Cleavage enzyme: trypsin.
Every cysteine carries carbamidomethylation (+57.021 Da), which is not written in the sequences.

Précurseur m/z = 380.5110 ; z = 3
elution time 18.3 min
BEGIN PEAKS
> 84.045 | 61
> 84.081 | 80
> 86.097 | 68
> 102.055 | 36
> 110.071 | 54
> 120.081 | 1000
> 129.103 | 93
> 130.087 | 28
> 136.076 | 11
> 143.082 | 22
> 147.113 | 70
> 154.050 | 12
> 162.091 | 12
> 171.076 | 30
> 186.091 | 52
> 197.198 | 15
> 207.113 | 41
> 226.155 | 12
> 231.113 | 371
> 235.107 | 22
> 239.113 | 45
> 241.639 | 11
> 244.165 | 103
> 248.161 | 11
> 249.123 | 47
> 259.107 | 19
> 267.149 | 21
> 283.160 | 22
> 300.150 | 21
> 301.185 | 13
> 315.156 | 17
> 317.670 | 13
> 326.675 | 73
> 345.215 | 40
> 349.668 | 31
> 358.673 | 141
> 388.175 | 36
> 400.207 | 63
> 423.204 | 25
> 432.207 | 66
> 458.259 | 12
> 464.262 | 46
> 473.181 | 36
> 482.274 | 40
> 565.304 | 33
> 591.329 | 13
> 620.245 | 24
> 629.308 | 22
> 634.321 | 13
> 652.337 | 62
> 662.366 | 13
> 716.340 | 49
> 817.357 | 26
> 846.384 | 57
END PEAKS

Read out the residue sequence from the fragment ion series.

Since the precursor at m/z 380.5110 has charge 3+, its neutral mass is 1138.511 Da.

y series, reading in from the C-terminus, initial value water plus a proton (19.018):
y1 147.113: +128.095 = K
y2 244.165: +97.052 = P
y3 345.215: +101.050 = T
y4 482.274: +137.059 = H
y5 629.308: +147.034 = M(+15.99)
y6 716.340: +87.032 = S
MH+ exceeds the last y ion by 423.18, corresponding to unidentified residues

That gives <gap 423.18>SM[Oxidation]HTPK; these steps do not settle the rest.

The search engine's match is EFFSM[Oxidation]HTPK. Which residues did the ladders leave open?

EFF accounts for the 423.18 gap (calc. 423.179).
Its calculated mass is 1138.512 Da, and the precursor gives 1138.511.

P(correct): 0.99
Labelled peaks: {"84.05": "Imm-E-H2O", "84.08": "Imm-K-NH3", "102.06": "a1", "110.07": "Imm-H", "120.08": "Imm-F", "129.10": "y1-H2O", "130.09": "y1-NH3", "147.11": "y1", "207.11": "internal FS-CO", "226.16": "y2-H2O", "235.11": "internal FS", "239.11": "internal HT", "241.64": "y4++", "244.17": "y2", "249.12": "a2", "259.11": "b2-H2O", "283.16": "y5-CH4SO++", "315.16": "y5++", "326.68": "y6-CH4SO++", "345.22": "y3", "349.67": "y6-H2O++", "358.67": "y6++", "400.21": "y7-CH4SO++", "423.20": "y7-H2O++", "432.21": "y7++", "464.26": "y4-H2O", "473.18": "internal SM[Oxidation]HT", "482.27": "y4", "565.30": "y5-CH4SO", "629.31": "y5", "652.34": "y6-CH4SO", "716.34": "y6", "846.38": "y7-NH3"}